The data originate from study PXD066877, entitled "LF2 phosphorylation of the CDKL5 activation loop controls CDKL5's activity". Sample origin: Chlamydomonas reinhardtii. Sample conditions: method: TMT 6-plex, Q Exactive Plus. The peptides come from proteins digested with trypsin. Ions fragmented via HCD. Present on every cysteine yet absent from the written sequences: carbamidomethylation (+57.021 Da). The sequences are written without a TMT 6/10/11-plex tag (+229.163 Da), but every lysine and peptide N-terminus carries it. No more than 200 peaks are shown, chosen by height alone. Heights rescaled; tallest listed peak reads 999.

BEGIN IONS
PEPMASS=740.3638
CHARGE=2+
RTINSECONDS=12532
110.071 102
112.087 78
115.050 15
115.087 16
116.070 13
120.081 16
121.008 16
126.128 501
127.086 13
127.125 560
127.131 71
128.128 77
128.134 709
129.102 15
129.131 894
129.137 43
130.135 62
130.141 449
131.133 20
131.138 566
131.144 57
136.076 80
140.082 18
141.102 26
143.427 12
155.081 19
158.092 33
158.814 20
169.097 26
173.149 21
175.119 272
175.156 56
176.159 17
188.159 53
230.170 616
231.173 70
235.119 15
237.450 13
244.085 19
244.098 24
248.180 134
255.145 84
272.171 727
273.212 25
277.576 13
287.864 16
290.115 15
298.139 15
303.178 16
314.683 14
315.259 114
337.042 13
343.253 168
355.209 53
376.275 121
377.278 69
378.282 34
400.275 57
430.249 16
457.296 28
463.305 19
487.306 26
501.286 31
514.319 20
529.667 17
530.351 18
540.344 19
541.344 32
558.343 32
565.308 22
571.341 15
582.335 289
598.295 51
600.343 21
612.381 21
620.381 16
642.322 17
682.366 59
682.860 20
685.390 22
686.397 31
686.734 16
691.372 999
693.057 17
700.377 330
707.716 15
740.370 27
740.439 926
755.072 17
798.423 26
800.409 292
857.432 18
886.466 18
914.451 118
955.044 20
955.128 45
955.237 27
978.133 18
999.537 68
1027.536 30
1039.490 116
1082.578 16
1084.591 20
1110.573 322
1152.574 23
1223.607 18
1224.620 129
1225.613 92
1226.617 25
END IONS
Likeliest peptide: LGGGGGGDGGLT[Phospho]PR
Match confidence: 99%
Mods: phosphorylation on T12
Monoisotopic mass: 1478.7082 Da
Precursor mass error: +3.3 ppm
Matched intensity: 72%
Bond coverage: 11 of 13
Neutral mass: 1478.713 Da
Annotated peaks:
691.37  prec-H3PO4++
129.13  reporter ion
272.17  y2
128.13  reporter ion
230.17  cleaved tag
131.14  reporter ion
127.13  reporter ion
126.13  reporter ion
130.14  reporter ion
1110.57  b12-H3PO4
800.41  b8
582.34  y6-H3PO4
175.12  y1
343.25  b1
914.45  b10
1039.49  y13-H3PO4
315.26  a1
255.15  y2-NH3
112.09  imm(R-NH3)
128.13  reporter ion
127.13  reporter ion
231.17  cleaved tag 13C
999.54  a11
130.14  reporter ion
131.14  reporter ion
400.28  b2
355.21  y3-H3PO4
129.14  reporter ion
158.09  y1-NH3
1027.54  b11
457.30  b3
514.32  b4
131.13  reporter ion
857.43  b9
115.05  internal-GG
571.34  b5